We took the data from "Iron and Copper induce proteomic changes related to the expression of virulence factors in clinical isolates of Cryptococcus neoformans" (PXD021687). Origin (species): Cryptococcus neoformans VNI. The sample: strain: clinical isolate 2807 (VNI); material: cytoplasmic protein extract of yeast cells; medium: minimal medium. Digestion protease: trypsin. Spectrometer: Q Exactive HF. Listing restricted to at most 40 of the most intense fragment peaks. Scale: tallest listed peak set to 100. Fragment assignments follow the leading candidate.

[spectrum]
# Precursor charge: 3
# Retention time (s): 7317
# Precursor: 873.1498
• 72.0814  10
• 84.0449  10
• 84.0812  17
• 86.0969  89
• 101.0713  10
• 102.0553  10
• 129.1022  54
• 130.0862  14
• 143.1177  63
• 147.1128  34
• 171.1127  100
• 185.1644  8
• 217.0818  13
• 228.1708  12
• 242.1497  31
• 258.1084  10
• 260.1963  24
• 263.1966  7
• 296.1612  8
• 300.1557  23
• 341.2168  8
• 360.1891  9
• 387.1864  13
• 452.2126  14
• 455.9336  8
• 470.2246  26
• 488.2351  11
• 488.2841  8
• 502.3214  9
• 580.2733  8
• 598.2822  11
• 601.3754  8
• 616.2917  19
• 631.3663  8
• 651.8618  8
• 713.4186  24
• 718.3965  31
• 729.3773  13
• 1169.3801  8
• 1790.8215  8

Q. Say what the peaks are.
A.
72.0814 Imm-V
84.0449 Imm-E-H2O
84.0812 Imm-K-NH3
86.0969 Imm-L/I
101.0713 Imm-Q
102.0553 Imm-E
129.1022 y1-H2O
130.0862 y1-NH3
143.1177 a2
147.1128 y1
171.1127 b2
217.0818 internal ES
228.1708 internal VK
242.1497 internal IQ
258.1084 internal QE
260.1963 y2
300.1557 b3
341.2168 internal VIQ
360.1891 internal PYV
387.1864 b4
470.2246 b5-H2O
488.2351 b5
488.2841 internal VKPY
502.3214 y4
598.2822 b7-H2O
616.2917 b7
631.3663 y5
651.8618 y11++
718.3965 y6
729.3773 b8

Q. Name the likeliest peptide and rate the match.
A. GLESTGAIVKPYVIQETLSEEILK
Assignment confidence: 0.99
Alternative assignments: nothing close

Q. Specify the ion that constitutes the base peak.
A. m/z 171.1127 is assigned as b2, that is, the first 2 residues (GL), charge 1+.

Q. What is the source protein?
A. NAD(P)H:quinone oxidoreductase, type IV (CNAG_03948, J9VH22), residues 28 to 51.